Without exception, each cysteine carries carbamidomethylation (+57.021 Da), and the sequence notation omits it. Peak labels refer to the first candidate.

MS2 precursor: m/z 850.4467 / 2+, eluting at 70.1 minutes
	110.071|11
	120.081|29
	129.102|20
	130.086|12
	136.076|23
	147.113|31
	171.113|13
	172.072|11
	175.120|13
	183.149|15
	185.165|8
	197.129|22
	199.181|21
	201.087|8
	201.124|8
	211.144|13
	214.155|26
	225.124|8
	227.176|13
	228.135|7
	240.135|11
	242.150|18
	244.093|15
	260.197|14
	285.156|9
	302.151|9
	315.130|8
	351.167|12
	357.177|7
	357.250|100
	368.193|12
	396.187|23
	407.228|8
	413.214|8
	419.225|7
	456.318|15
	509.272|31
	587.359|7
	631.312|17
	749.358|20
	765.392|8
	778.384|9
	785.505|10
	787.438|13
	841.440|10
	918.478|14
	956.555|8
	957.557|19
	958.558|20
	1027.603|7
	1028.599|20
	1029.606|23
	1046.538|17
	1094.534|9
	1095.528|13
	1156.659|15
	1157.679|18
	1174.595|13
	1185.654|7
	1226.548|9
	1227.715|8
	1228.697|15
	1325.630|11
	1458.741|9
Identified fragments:
357.250  y3
509.272  b5-NH3
147.113  y1
214.155  a2
396.187  b4-NH3
197.129  internal VP
129.102  y1-H2O
242.150  b2
1046.538  y9
456.318  y4
183.149  internal PL-CO
918.478  y8
260.197  y2
787.438  y7
1174.595  y10
1095.528  b10-H2O
171.113  internal LG
211.144  internal PL
130.086  y1-NH3
172.072  internal GN
1325.630  b12-H2O
841.440  precursor-H2O 2+
1458.741  y13
285.156  internal LGN
225.124  b2-NH3
201.087  internal AE
765.392  b7-NH3
413.214  b4
587.359  y5
228.135  internal NL
Proposed peptides:
- QLGNLQQMAEMVPLK (99%)
Formula: C73H126N20O22S2; Precursor error: -0.5 ppm; Intensity explained: 54%; Backbone bonds with an ion: 11 of 14; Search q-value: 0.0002; Protein match: Methionine--tRNA ligase (metG, A0A857DEP2); Residues: 544-558; Species: Dehalobacter restrictus; Neutral mass: 1698.879 Da; Order taken from the database: Q1-L2, G3-N4, A9-E10

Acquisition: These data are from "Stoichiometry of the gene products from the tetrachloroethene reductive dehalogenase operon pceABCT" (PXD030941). The sample comes from Dehalobacter restrictus. Enzyme used for proteolysis: trypsin. Spectra were acquired by HCD fragmentation; the instrument was Orbitrap Exploris 480.